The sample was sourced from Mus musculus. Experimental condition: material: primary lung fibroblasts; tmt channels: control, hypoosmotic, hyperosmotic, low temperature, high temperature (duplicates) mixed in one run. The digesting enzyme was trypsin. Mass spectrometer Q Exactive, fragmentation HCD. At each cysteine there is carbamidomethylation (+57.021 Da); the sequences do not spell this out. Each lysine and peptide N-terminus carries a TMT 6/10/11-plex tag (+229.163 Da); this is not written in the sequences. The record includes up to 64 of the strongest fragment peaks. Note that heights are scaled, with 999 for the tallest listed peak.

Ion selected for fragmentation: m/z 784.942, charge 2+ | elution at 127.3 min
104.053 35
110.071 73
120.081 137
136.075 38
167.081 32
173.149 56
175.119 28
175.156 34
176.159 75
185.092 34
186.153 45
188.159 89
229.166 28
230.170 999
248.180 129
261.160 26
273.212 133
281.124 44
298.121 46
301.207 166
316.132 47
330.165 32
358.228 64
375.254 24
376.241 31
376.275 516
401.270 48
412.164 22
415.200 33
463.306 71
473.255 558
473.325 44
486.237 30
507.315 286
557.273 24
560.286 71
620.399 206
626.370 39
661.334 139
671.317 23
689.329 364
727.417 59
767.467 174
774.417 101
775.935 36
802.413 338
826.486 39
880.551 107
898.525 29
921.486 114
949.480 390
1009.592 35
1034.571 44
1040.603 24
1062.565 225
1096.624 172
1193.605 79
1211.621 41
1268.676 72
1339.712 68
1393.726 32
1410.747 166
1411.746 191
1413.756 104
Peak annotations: y1 = 376.275, y2 = 507.315, y3 = 620.399, y4 = 767.467, y5 = 880.551, y6 = 1009.592, y7 = 1096.624, y9 = 1268.676, b1 = 301.207, b2 = 358.228, b3 = 473.255, b4 = 560.286, b5 = 689.329, b6 = 802.413, b7 = 949.480, b8 = 1062.565, b9 = 1193.605, b5-18 = 671.317, a1 = 273.212, a5 = 661.334, a6 = 774.417, a7 = 921.486, a8 = 1034.571, precursor-18^2+ = 775.935, int LF = 261.160, int SEL = 330.165, M immonium = 104.053, F immonium = 120.081, tag ion = 230.170
Possible sequences:
1. AGDSELFLMK (prob. 0.99)
Modified residues: only the fixed ones
Calculated mass: 1567.8686 Da
Explained intensity: 75%
Cleavages seen: 9 of 9
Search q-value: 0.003
Source protein: Fascin (Fscn1, Q61553)
Location: 370-379
Protein's organism: Mus musculus
Termini: one end was not made by the enzyme
Order taken from the database: none